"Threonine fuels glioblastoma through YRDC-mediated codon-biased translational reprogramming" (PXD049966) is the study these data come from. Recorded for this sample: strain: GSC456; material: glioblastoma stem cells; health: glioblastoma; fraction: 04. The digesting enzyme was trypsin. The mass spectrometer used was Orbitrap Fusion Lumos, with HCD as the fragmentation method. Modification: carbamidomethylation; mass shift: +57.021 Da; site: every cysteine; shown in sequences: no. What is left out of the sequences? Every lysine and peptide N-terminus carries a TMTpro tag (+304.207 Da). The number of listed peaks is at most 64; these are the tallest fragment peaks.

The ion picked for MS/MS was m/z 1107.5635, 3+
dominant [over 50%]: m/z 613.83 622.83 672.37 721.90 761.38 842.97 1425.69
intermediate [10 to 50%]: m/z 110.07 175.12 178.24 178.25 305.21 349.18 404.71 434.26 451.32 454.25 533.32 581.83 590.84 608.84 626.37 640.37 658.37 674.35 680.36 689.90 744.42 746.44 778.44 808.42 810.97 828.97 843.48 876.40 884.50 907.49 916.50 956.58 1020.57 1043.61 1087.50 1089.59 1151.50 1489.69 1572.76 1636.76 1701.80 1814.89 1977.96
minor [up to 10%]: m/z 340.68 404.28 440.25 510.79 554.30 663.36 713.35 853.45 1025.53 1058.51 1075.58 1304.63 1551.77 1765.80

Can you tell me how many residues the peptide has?
It has 26 residues.

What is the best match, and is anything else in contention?
EVM[+15.9949]QVLSHVVLEFPLQQM[+15.9949]DSPLDSSR
Conf.: confident, 99%
Not ruled out: none found

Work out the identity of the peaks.
  175.12 y1
  349.18 y3
  674.35 y6
  761.38 y7
  876.40 y8
  1151.50 y10
  1489.69 y13
  1636.76 y14
  1765.80 y15
  1977.96 y17
  434.26 b1
  533.32 b2
  680.36 b3
  808.42 b4
  907.49 b5
  1020.57 b6
  622.83 b8^2+
  672.37 b9^2+
  721.90 b10^2+
  778.44 b11^2+
  842.97 b12^2+
  916.50 b13^2+
  1087.50 y10-CH4SO
  1425.69 y13-CH4SO
  1572.76 y14-CH4SO
  1701.80 y15-CH4SO
  1814.89 y16-CH4SO
  744.42 b4-CH4SO
  956.58 b6-CH4SO
  1043.61 b7-CH4SO
  1089.59 b7-H2O
  613.83 b8-H2O^2+
  663.36 b9-H2O^2+
  110.07 imm H
  305.21 intact tag

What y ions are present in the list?
y1, y3, y6, y7, y8, y10, y13, y14, y15 and y17.

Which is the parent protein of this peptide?
Translation initiation factor eIF2B subunit epsilon (EIF2B5, Q13144), residues 591 to 616.